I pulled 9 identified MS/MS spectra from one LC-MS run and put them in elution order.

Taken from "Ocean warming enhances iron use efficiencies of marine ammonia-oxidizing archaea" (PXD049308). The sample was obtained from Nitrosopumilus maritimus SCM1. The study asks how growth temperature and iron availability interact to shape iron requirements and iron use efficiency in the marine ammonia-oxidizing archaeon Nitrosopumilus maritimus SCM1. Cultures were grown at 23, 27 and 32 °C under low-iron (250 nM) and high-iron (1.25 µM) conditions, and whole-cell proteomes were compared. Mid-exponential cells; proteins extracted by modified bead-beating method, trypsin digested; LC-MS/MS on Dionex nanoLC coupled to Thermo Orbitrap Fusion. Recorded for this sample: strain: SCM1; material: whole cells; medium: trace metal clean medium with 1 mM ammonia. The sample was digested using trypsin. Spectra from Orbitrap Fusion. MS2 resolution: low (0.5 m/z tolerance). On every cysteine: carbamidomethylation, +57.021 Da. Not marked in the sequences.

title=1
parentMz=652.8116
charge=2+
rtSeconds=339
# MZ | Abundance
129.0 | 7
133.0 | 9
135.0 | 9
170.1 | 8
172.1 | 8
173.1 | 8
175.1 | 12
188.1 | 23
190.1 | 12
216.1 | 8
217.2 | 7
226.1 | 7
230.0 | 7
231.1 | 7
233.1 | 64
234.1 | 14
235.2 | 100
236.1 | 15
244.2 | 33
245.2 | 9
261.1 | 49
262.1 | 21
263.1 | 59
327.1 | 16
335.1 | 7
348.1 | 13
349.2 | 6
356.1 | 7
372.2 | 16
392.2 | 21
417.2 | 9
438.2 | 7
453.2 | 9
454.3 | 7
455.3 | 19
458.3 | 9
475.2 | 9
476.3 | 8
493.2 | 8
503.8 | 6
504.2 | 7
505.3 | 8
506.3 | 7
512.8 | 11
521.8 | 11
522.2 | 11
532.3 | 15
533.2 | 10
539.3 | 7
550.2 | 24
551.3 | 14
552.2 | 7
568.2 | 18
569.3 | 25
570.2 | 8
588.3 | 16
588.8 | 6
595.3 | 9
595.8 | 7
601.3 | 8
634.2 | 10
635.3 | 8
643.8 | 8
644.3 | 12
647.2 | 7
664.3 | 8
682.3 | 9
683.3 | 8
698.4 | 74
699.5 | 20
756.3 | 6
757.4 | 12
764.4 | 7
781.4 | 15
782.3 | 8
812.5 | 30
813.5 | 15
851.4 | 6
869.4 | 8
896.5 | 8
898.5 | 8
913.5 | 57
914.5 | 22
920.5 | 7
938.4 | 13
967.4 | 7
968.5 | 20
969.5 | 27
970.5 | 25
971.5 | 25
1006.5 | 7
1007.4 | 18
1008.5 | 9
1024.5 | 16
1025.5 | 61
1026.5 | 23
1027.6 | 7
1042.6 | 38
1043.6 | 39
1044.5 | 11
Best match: DFETNPNDKPK
Probability correct: 0.99
Matched intensity: 43%
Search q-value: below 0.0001
Protein: Leucine--tRNA ligase (leuS, A9A564)
Species: Nitrosopumilus maritimus
Assigned peaks:
129.0 y(1)-H2O
226.1 y(2)-H2O
235.2 a(2)
244.2 y(2)
263.1 b(2)
372.2 y(3)
392.2 b(3)
475.2 b(4)-H2O
493.2 b(4)
521.8 y(9)^2+
595.3 y(10)^2+
601.3 y(5)
643.8 precursor-H2O^2+
698.4 y(6)
699.5 y(6) isotope
812.5 y(7)
813.5 y(7) isotope
896.5 y(8)-NH3
913.5 y(8)
914.5 y(8) isotope
1025.5 y(9)-NH3
1026.5 y(9)-NH3 isotope
1042.6 y(9)
1043.6 b(9)-H2O
1044.5 b(9)-H2O isotope

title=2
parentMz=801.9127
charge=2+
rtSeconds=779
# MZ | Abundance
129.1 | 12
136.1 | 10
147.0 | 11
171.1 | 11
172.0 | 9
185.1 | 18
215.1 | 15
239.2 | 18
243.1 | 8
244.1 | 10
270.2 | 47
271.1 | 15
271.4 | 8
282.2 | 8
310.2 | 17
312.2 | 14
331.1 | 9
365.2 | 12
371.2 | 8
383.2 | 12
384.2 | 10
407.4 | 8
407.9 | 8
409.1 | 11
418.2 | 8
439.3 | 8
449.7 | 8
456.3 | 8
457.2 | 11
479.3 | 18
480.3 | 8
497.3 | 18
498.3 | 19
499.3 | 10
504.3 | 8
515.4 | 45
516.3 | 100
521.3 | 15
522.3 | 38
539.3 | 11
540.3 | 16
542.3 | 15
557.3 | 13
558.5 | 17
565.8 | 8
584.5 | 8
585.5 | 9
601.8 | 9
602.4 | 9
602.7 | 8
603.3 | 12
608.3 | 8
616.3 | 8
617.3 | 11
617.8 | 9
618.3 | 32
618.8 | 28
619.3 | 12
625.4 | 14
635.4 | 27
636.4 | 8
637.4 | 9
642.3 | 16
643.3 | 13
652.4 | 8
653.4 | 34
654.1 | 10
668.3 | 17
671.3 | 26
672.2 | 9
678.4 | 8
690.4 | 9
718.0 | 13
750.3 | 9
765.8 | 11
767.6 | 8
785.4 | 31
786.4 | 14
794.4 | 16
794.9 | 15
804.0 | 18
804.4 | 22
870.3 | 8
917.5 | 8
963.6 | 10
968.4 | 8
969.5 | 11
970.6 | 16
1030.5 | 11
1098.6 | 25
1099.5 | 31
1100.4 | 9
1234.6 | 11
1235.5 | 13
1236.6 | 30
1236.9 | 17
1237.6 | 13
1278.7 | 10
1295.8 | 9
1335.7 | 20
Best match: GLVVHEVNNTTEYK
Probability correct: 0.90
Matched intensity: 16%
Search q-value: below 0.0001
Protein: Lysine biosynthesis enzyme LysX (Nmar_1295, A9A1L2)
Species: Nitrosopumilus maritimus
Assigned peaks:
129.1 y(1)-H2O
136.1 immonium Y
147.0 y(1)
171.1 b(2)
270.2 b(3)
310.2 y(2)
439.3 y(3)
522.3 y(4)-H2O
540.3 y(4)
617.3 b(6)-H2O
635.4 b(6)
636.4 b(6) isotope
968.4 y(8)
1234.6 y(10)

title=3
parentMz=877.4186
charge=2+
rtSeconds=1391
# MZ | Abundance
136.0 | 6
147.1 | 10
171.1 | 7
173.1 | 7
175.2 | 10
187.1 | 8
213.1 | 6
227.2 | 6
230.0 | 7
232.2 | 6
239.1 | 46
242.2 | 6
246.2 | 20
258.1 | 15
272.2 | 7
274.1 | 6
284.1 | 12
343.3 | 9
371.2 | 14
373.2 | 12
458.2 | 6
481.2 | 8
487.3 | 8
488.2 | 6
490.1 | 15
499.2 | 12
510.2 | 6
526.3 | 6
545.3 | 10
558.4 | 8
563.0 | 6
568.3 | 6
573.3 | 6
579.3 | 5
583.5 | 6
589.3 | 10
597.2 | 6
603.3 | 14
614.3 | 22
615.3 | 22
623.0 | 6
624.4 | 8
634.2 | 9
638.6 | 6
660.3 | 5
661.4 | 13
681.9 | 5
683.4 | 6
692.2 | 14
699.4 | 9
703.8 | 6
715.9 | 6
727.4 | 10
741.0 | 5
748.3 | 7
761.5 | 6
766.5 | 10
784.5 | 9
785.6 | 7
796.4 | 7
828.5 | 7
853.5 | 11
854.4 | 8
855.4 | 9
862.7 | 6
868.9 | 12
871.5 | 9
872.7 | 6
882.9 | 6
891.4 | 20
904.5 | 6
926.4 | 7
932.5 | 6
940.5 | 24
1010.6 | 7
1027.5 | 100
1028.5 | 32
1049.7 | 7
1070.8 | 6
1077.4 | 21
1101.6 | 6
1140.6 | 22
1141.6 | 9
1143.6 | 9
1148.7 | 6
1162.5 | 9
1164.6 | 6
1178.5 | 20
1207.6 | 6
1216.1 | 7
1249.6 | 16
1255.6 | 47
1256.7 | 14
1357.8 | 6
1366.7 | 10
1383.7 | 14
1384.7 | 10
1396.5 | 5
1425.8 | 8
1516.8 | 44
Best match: IGAEQDISSSYIEDAR
Probability correct: 0.99
Matched intensity: 41%
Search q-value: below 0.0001
Protein: Phosphoglucomutase/phosphomannomutase alpha/beta/alpha domain I (Nmar_1447, A9A3T1)
Species: Nitrosopumilus maritimus
Assigned peaks:
136.0 immonium Y
171.1 b(2)
175.2 y(1)
242.2 b(3)
246.2 y(2)
343.3 a(4)
371.2 b(4)
481.2 b(5)-H2O
499.2 b(5)
597.2 b(6)-NH3
603.3 y(5)
614.3 b(6)
699.4 a(7)
727.4 b(7)
748.3 y(6)-H2O
766.5 y(6)
796.4 b(8)-H2O
853.5 y(7)
940.5 y(8)
1027.5 y(9)
1028.5 y(9) isotope
1140.6 y(10)
1141.6 y(10) isotope
1255.6 y(11)
1256.7 y(11) isotope
1366.7 y(12)-NH3
1383.7 y(12)
1384.7 y(12) isotope

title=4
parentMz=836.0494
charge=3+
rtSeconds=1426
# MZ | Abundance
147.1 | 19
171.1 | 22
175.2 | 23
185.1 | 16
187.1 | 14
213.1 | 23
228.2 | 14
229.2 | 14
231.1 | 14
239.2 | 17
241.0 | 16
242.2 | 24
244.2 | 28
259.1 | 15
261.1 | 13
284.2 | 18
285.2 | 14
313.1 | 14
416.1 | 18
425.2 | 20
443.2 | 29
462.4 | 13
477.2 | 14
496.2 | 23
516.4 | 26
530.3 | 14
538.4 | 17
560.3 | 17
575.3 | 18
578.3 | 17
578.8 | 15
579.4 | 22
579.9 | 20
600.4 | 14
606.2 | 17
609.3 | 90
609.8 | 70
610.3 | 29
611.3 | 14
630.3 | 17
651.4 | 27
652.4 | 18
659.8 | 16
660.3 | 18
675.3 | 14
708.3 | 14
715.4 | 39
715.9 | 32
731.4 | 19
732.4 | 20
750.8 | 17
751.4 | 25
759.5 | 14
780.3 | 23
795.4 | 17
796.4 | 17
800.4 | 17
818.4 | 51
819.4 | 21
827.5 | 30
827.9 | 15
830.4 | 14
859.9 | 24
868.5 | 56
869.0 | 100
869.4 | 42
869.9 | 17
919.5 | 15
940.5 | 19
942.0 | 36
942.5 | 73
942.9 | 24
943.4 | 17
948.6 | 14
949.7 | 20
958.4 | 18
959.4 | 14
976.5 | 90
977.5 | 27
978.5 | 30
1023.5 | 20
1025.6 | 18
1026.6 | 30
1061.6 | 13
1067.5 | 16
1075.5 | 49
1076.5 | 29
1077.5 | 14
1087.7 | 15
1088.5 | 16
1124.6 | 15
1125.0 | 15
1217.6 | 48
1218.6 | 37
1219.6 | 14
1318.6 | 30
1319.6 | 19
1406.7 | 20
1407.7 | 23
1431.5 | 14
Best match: DAAQAGHSTTFCAIVGTSTNPEDR
Probability correct: 0.99
Matched intensity: 25%
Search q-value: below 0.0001
Protein: Haloacid dehalogenase domain protein hydrolase (Nmar_1556, A9A5X4)
Species: Nitrosopumilus maritimus
Assigned peaks:
175.2 y(1)
187.1 b(2)
496.2 b(6)-H2O
516.4 y(4)
538.4 y(10)^2+
630.3 y(5)
651.4 b(7)
659.8 b(13)^2+
731.4 y(6)
818.4 y(7)
819.4 y(7) isotope
830.4 precursor-H2O^3+
919.5 y(8)
940.5 b(10)
958.4 y(9)-H2O
959.4 y(9)-H2O isotope
976.5 y(9)
977.5 y(9) isotope
1025.6 y(19)^2+
1075.5 y(10)
1076.5 y(10) isotope
1125.0 y(21)^2+
1318.6 b(13)
1319.6 b(13) isotope

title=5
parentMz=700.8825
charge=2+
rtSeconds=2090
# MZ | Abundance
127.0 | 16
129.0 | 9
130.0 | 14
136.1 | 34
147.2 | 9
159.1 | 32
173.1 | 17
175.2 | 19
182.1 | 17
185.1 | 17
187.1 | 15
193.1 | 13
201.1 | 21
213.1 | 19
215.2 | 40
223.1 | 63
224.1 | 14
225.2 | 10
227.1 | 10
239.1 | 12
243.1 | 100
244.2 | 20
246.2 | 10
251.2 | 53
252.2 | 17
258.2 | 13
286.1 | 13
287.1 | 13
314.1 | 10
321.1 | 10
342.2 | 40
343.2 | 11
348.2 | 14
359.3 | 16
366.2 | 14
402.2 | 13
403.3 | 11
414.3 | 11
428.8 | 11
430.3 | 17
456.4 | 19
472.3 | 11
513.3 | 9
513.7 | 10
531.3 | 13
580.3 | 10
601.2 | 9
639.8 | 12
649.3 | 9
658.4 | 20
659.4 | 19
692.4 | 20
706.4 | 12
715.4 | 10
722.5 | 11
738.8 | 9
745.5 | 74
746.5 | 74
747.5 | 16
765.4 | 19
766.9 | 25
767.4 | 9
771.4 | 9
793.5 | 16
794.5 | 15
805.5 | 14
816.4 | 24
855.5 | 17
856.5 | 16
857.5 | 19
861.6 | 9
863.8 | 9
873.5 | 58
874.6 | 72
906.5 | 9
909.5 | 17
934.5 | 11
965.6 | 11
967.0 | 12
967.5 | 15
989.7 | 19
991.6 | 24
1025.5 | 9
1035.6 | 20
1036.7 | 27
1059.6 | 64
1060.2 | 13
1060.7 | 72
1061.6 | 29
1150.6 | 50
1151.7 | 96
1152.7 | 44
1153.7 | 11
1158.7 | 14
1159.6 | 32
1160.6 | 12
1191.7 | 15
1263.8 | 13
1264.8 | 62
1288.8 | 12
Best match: IEVWQSGELLAR
Probability correct: 0.99
Matched intensity: 24%
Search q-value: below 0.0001
Protein: Peptidase (Nmar_1648, A9A1M9)
Species: Nitrosopumilus maritimus
Assigned peaks:
159.1 immonium W
175.2 y(1)
215.2 a(2)
243.1 b(2)
246.2 y(2)
314.1 a(3)
342.2 b(3)
359.3 y(3)
472.3 y(4)
658.4 y(6)
745.5 y(7)
855.5 y(8)-H2O
873.5 y(8)
1025.5 b(9)-NH3
1059.6 y(9)
1158.7 y(10)

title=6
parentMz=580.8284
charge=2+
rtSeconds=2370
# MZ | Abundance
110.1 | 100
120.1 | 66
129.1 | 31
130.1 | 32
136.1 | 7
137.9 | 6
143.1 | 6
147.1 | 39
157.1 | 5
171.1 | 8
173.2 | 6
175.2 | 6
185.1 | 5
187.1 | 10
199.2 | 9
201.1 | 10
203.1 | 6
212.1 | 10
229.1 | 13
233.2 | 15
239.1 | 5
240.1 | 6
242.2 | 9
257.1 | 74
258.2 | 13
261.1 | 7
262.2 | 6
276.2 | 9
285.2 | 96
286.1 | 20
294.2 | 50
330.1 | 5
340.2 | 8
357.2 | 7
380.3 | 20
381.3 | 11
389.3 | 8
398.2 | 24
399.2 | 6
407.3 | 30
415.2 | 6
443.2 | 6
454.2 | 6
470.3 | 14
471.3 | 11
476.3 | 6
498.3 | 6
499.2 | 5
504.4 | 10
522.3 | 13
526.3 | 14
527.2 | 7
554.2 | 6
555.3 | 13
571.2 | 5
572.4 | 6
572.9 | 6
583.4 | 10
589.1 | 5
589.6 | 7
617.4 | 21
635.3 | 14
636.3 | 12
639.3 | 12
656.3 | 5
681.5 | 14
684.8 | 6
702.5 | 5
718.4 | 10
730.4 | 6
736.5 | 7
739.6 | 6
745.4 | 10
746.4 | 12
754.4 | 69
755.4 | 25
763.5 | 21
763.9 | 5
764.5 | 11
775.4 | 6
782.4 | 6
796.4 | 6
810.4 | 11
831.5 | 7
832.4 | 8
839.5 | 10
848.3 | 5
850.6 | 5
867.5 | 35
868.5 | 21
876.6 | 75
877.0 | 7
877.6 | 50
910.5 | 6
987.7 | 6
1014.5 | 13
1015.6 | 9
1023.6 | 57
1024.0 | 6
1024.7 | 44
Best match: HFIQLDIFK
Probability correct: 0.99
Matched intensity: 57%
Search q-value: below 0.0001
Protein: Peptidyl-prolyl cis-trans isomerase (Nmar_1730, A9A2U9)
Species: Nitrosopumilus maritimus
Assigned peaks:
120.1 immonium F
129.1 y(1)-H2O
130.1 y(1)-NH3
147.1 y(1)
257.1 a(2)
276.2 y(2)-H2O
285.2 b(2)
294.2 y(2)
380.3 b(3)-H2O
389.3 y(3)-H2O
398.2 b(3)
399.2 b(3) isotope
407.3 y(3)
498.3 a(4)
522.3 y(4)
526.3 b(4)
527.2 b(4) isotope
617.4 y(5)-H2O
635.3 y(5)
639.3 b(5)
736.5 b(6)-H2O
746.4 y(6)-NH3
754.4 b(6)
755.4 b(6) isotope
763.5 y(6)
839.5 a(7)
867.5 b(7)
868.5 b(7) isotope
876.6 y(7)
1014.5 b(8)
1015.6 b(8) isotope
1023.6 y(8)

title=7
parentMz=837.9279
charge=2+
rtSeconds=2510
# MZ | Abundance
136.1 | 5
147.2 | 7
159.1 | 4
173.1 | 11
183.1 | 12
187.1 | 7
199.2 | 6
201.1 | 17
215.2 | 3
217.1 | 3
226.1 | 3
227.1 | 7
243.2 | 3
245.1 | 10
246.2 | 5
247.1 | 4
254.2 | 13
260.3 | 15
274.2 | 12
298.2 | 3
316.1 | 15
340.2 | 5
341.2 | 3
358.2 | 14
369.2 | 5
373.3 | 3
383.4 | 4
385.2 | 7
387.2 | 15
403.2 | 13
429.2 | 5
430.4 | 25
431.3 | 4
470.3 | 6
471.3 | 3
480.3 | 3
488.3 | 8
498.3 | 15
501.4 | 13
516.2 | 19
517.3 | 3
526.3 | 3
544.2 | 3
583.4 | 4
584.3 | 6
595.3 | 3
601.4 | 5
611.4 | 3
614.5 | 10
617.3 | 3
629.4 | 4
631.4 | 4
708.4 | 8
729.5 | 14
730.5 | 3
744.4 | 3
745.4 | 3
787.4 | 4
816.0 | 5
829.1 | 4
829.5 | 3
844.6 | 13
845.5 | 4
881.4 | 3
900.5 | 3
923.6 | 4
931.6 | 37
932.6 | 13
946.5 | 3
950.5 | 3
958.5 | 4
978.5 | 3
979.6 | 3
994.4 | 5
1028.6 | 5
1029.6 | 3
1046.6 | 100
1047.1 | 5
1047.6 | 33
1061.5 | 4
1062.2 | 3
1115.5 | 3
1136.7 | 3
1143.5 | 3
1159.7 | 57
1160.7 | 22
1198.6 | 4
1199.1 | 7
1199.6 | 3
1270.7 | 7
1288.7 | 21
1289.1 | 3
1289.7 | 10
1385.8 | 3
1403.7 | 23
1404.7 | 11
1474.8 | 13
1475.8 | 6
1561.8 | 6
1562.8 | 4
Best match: LSADELDSDDLAGLLK
Probability correct: 0.99
Matched intensity: 66%
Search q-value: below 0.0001
Protein: phenylalanine--tRNA ligase (Nmar_1489, A9A4T1)
Species: Nitrosopumilus maritimus
Assigned peaks:
147.2 y(1)
173.1 a(2)
183.1 b(2)-H2O
201.1 b(2)
243.2 y(2)-NH3
254.2 b(3)-H2O
260.3 y(2)
369.2 b(4)-H2O
373.3 y(3)
387.2 b(4)
430.4 y(4)
431.3 y(4) isotope
488.3 a(5)
498.3 b(5)-H2O
501.4 y(5)
516.2 b(5)
517.3 b(5) isotope
601.4 a(6)
611.4 b(6)-H2O
614.5 y(6)
629.4 b(6)
729.5 y(7)
730.5 y(7) isotope
744.4 b(7)
829.1 precursor-H2O^2+
844.6 y(8)
845.5 y(8) isotope
931.6 y(9)
932.6 y(9) isotope
946.5 b(9)
1028.6 y(10)-H2O
1046.6 y(10)
1061.5 b(10)
1159.7 y(11)
1160.7 y(11) isotope
1270.7 y(12)-H2O
1288.7 y(12)
1385.8 y(13)-H2O
1403.7 y(13)
1404.7 y(13) isotope
1474.8 y(14)
1475.8 y(14) isotope
1561.8 y(15)
1562.8 y(15) isotope

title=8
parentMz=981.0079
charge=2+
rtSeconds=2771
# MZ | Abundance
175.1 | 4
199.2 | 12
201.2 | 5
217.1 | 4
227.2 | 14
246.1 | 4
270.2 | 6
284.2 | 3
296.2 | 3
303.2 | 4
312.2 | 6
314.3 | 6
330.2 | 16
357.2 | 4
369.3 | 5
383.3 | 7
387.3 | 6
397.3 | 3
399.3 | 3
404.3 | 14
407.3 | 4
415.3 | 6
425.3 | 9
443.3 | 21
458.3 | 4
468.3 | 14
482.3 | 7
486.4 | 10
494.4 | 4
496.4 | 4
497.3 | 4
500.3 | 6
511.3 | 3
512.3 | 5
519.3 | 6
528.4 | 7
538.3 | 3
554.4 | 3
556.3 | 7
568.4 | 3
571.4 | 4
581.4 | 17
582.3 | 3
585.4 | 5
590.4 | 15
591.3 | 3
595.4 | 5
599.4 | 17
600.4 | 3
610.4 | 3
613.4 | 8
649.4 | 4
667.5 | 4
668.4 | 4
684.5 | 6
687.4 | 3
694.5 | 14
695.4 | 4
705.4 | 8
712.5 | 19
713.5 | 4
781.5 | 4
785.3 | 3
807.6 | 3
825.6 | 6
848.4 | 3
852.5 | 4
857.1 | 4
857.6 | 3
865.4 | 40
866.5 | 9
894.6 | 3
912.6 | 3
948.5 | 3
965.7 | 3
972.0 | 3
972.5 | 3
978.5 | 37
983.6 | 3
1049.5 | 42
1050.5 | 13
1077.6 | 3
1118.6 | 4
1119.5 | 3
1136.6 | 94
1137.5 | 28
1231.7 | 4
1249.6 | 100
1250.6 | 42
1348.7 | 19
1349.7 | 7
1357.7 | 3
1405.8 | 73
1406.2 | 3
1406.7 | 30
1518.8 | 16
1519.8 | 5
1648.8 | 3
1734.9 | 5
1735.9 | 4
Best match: ILSELGVLSAICDADTQR
Probability correct: 0.99
Matched intensity: 74%
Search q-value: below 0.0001
Protein: Oxidoreductase domain protein (Nmar_0247, A9A315)
Species: Nitrosopumilus maritimus
Assigned peaks:
175.1 y(1)
199.2 a(2)
227.2 b(2)
296.2 b(3)-H2O
303.2 y(2)
314.3 b(3)
387.3 y(3)-NH3
404.3 y(3)
415.3 a(4)
425.3 b(4)-H2O
443.3 b(4)
519.3 y(4)
528.4 a(5)
538.3 b(5)-H2O
556.3 b(5)
585.4 a(6)
590.4 y(5)
591.3 y(5) isotope
595.4 b(6)-H2O
613.4 b(6)
684.5 a(7)
687.4 y(6)-H2O
694.5 b(7)-H2O
695.4 b(7)-H2O isotope
705.4 y(6)
712.5 b(7)
713.5 b(7) isotope
807.6 b(8)-H2O
825.6 b(8)
848.4 y(7)-NH3
865.4 y(7)
866.5 y(7) isotope
894.6 b(9)-H2O
912.6 b(9)
965.7 b(10)-H2O
978.5 y(8)
983.6 b(10)
1049.5 y(9)
1050.5 y(9) isotope
1118.6 y(10)-H2O
1136.6 y(10)
1137.5 y(10) isotope
1231.7 y(11)-H2O
1249.6 y(11)
1250.6 y(11) isotope
1348.7 y(12)
1349.7 y(12) isotope
1405.8 y(13)
1518.8 y(14)
1519.8 y(14) isotope
1734.9 y(16)
1735.9 y(16) isotope

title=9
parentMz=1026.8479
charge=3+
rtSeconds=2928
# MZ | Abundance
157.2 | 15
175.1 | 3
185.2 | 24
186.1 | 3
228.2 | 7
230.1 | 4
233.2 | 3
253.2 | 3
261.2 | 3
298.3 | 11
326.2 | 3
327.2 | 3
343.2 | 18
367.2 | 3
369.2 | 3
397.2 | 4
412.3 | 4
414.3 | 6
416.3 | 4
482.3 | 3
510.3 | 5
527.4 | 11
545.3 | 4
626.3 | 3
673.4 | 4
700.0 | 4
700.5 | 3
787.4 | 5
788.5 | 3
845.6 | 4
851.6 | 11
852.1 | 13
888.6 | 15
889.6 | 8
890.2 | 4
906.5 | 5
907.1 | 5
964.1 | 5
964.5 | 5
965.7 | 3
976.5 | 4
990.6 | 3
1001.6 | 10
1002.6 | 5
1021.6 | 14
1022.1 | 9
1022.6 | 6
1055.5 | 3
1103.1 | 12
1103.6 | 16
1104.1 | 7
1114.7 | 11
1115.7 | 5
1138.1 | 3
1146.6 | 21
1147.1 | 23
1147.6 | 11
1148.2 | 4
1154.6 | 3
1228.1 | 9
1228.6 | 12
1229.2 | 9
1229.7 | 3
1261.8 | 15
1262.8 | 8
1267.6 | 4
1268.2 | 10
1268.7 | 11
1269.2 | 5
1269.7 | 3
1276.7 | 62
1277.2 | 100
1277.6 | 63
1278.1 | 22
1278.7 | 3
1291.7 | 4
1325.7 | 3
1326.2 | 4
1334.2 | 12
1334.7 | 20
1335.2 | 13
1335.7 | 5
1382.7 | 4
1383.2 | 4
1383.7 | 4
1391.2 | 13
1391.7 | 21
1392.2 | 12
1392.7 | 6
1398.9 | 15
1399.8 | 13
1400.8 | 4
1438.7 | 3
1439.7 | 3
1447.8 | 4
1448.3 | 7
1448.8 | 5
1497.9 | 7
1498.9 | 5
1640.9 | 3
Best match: ALLNDPYSYDDTNVVHFLITNQELQR
Probability correct: 0.99
Matched intensity: 40%
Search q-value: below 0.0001
Protein: Peptidase (Nmar_1648, A9A1M9)
Species: Nitrosopumilus maritimus
Assigned peaks:
157.2 a(2) or y(1)-H2O
175.1 y(1)
185.2 b(2)
298.3 b(3)
412.3 b(4)
416.3 y(3)
510.3 b(5)-NH3
527.4 b(5) or y(4)-H2O
545.3 y(4)
673.4 y(5)
700.0 y(11)^2+
851.6 y(21)^3+
888.6 y(7)
889.6 y(7) isotope
906.5 y(15)^2+
964.1 y(16)^2+
1001.6 y(8)
1002.6 y(8) isotope
1021.6 y(17)^2+
1103.1 y(18)^2+
1114.7 y(9)
1115.7 y(9) isotope
1146.6 y(19)^2+ or b(20)^2+
1228.1 y(20)^2+
1261.8 y(10)
1262.8 y(10) isotope
1276.7 y(21)^2+
1334.2 y(22)^2+
1391.2 y(23)^2+
1398.9 y(11)
1399.8 y(11) isotope
1447.8 y(24)^2+
1497.9 y(12)
1498.9 y(12) isotope